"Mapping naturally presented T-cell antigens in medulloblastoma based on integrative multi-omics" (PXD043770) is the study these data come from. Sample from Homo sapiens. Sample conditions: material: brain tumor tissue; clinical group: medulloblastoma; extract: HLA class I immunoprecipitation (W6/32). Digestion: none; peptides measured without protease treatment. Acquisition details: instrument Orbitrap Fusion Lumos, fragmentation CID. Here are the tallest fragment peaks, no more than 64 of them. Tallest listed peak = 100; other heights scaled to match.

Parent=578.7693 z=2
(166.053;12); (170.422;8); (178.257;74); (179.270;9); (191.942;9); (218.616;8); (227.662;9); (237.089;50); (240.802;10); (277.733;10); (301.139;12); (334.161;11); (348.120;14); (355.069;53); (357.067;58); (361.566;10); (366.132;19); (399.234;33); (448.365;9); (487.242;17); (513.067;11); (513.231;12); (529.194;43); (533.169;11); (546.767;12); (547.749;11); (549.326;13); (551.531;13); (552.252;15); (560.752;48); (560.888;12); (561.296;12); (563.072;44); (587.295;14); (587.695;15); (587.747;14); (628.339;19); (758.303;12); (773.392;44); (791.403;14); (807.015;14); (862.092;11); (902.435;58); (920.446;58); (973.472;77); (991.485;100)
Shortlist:
#1 EIRTQYEAM(+15.99) | near certain
Modifications: oxidation on M9
Molecular formula: C48H77N13O18S
Calculated monoisotopic mass: 1155.5230 Da
Error: +0.9 ppm
Share of listed intensity explained: 51%
Protein: Glial fibrillary acidic protein (GFAP, P14136)
Location: 237-245
Labelled peaks:
(166.053;12) y1; (170.422;8) n/a; (178.257;74) n/a; (179.270;9) n/a; (191.942;9) n/a; (218.616;8) n/a; (227.662;9) n/a; (237.089;50) y2; (240.802;10) n/a; (277.733;10) n/a; (301.139;12) n/a; (334.161;11) n/a; (348.120;14) y3-H2O; (355.069;53) n/a; (357.067;58) n/a; (361.566;10) n/a; (366.132;19) y3; (399.234;33) b3; (448.365;9) n/a; (487.242;17) b8-H2O++; (513.067;11) n/a; (513.231;12) n/a; (529.194;43) y4; (533.169;11) n/a; (546.767;12) precursor-CH4SO++; (547.749;11) n/a; (549.326;13) n/a; (551.531;13) n/a; (552.252;15) n/a; (560.752;48) n/a; (560.888;12) n/a; (561.296;12) n/a; (563.072;44) n/a; (587.295;14) n/a; (587.695;15) n/a; (587.747;14) n/a; (628.339;19) b5; (758.303;12) y6; (773.392;44) b6-H2O; (791.403;14) b6; (807.015;14) n/a; (862.092;11) n/a; (902.435;58) b7-H2O; (920.446;58) b7; (973.472;77) b8-H2O; (991.485;100) b8